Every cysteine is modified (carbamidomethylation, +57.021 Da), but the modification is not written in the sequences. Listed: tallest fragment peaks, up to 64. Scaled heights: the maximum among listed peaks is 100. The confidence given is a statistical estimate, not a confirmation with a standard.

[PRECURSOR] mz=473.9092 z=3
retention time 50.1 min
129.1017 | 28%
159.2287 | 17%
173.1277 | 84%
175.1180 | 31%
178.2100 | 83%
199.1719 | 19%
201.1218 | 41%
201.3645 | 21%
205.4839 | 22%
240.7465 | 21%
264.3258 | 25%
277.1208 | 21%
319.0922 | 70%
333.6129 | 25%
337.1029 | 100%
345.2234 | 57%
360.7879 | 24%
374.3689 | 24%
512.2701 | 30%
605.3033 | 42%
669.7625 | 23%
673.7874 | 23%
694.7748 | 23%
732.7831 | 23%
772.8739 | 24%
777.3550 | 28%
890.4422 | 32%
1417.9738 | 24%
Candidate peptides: {"TVLSELGDMEVAR": "99%"}
Monoisotopic mass: 1418.7075 Da
Matched intensity: 35%
Bond coverage: 6 of 12
Protein match: Molybdopterin molybdenumtransferase (moeA1, I7GE74)
Protein positions: 265-277
Species: Mycolicibacterium smegmatis
Stretches of unproven order: T1-V2, L3-E5, G7-D8, M9-E10, V11-A12
Explained peaks:
173.1277 a(2)
345.2234 y(3)
605.3033 y(5)
201.1218 b(2)
890.4422 y(8)
175.1180 y(1)
512.2701 b(5)-H2O
777.3550 y(7)

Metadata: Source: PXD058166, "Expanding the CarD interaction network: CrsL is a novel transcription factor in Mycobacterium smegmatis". Origin (species): Mycolicibacterium smegmatis. The sample: material: cells; genotype: CarD-FLAG; treatment: anhydrotetracycline induction; dose: 1 ng/mL anhydrotetracycline; time: stationary phase (24 h); medium: Middlebrook 7H9 with 0.2% glycerol and 0.05% Tween 80; extract: anti-FLAG immunoprecipitation eluate. Proteins were proteolysed with trypsin. The fragmentation method was HCD, and the measurements were made on Orbitrap Fusion Lumos.